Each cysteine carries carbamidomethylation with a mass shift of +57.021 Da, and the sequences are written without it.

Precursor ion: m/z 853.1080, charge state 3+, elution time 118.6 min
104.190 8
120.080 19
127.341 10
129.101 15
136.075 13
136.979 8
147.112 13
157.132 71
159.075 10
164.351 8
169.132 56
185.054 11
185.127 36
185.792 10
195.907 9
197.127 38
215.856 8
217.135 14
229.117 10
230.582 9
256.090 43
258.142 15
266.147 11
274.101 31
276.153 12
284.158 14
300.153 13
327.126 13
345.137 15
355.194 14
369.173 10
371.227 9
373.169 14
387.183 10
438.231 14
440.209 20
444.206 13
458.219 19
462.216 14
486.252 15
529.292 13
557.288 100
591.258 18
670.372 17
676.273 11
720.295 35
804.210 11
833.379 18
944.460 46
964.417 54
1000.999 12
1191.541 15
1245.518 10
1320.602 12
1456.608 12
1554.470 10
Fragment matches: y1-H2O = 129.101 | y1 = 147.112 | a2 = 157.132 | internal SA = 159.075 | internal PV-CO = 169.132 | b2 = 185.127 | internal PV = 197.127 | internal ID = 229.117 | internal DSA-H2O = 256.090 | y2-H2O = 258.142 | internal PVS-H2O = 266.147 | internal DSA = 274.101 | y2 = 276.153 | internal PVS = 284.158 | b3 = 300.153 | internal PVSA = 355.194 | b4-H2O = 369.173 | internal SAVI = 371.227 | internal DSAV = 373.169 | b4 = 387.183 | b5-H2O = 440.209 | y4-H2O = 444.206 | b5 = 458.219 | y4 = 462.216 | a6 = 529.292 | b6 = 557.288 | y5 = 591.258 | b7 = 670.372 | y6 = 720.295 | y7 = 833.379 | y17(2+) = 944.460 | y8 = 964.417 | y18(2+) = 1000.999 | y10 = 1191.541
Candidate sequences:
1. AIDSAVIPVSATLQNIMLEEGEEK, probability 0.99
Formula: C110H185N27O40S
Monoisotopic mass: 2556.2993 Da
Mass error: +1.1 ppm
Backbone bonds with an ion: 14 of 23
Species: Brugia malayi
Residues the ladder does not order: A1-I2, P8-Q14, N15-I16, G21-E22

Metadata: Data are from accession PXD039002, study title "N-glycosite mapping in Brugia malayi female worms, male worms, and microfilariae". Taxonomy: Brugia malayi. Conditions of this sample: material: whole worms; time: adult female; treatment: PNGase F deglycosylation in 18O water; extract: total tryptic peptides (no enrichment). The proteins underwent trypsin digestion. Spectra were acquired by HCD fragmentation; the instrument was Q Exactive.